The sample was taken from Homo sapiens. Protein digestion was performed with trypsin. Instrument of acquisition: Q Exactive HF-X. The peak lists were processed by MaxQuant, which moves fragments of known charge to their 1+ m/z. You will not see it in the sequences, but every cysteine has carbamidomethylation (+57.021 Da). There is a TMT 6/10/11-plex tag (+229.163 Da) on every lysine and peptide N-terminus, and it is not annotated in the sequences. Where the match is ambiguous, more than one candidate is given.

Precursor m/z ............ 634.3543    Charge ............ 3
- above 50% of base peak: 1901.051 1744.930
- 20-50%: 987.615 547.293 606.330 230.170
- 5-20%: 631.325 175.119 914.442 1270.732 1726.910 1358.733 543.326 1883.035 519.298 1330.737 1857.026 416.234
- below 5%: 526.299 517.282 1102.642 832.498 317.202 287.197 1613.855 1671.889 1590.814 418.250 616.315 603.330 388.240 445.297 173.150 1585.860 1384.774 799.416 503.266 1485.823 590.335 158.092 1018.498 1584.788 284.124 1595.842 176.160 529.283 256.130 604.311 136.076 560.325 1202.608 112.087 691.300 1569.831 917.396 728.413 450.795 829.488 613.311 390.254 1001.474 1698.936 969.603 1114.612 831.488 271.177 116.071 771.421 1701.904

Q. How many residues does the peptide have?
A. Residue count: 14.

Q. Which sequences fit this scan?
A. GETNPADSKPGTIR
P(correct): 99%
Runners-up: none close

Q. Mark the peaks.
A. {"immonium R-NH3": 112.087, "y1-NH3": 158.092, "y1": 175.119, "whole tag": 230.170, "int(PGT)": 256.130, "y2-NH3": 271.177, "int(PAD)": 284.124, "a2": 388.240, "b2": 416.234, "y6++": 450.795, "b3": 517.282, "y5-NH3": 526.299, "y5": 543.326, "int(DSK)": 560.325, "a4": 603.330, "b4-H2O": 613.311, "b4": 631.325, "int(PADSK)": 728.413, "a6": 771.421, "b6": 799.416, "b7": 914.442, "y7-H2O": 969.603, "y7": 987.615, "b8": 1001.474, "y8": 1102.642, "y10": 1270.732, "a9": 1330.737, "b9": 1358.733, "y11": 1384.774, "y12": 1485.823, "a12": 1585.860, "b12-H2O": 1595.842, "b12": 1613.855, "parent": 1901.051}

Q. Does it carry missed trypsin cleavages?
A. Zero.

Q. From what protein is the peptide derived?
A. Putative nucleoside diphosphate kinase (NME2P1, O60361), residues 77 to 90; number of other genes with the same peptide: 2.

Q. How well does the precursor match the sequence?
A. Computed m/z 634.3546, giving -0.5 ppm error.